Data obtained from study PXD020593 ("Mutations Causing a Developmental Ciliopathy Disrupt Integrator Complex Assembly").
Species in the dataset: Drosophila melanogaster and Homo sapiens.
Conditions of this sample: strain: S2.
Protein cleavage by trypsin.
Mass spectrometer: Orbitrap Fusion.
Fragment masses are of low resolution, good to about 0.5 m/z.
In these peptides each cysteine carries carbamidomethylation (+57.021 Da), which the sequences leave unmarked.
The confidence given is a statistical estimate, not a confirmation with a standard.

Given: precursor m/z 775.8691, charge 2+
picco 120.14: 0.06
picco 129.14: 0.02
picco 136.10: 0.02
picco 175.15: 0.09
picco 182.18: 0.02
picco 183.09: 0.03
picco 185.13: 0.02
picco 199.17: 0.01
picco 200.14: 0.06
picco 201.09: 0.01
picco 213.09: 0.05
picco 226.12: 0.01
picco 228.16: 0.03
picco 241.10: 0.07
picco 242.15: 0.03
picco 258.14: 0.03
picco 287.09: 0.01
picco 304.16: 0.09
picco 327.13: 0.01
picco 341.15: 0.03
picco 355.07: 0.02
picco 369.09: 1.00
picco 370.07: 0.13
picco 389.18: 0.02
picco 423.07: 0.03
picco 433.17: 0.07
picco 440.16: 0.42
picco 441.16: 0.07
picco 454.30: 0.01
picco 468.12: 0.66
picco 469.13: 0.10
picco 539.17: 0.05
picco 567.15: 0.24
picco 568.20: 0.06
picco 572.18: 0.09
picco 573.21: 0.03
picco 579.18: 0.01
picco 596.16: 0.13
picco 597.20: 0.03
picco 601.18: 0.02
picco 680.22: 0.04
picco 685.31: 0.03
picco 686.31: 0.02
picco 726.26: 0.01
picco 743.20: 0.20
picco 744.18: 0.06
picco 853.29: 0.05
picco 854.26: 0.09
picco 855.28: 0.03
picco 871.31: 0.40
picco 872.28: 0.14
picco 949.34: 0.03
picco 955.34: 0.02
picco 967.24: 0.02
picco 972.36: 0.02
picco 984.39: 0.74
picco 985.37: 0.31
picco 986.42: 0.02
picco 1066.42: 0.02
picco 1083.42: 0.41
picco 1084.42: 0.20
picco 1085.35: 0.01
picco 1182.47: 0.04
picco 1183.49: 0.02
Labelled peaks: 120.14 is F immonium, 175.15 is y1, 213.09 is b2-NH3, 341.15 is b4-NH3, 468.12 is y3, 469.13 is y3 iso1, 567.15 is y4, 568.20 is y4 iso1, 984.39 is b10, 985.37 is b10 iso1, 1083.42 is b11, 1084.42 is b11 iso1
Putative IDs:
1. NDAGAFMGGYVRHR	0.65
Precursor neutral mass: 1549.724 Da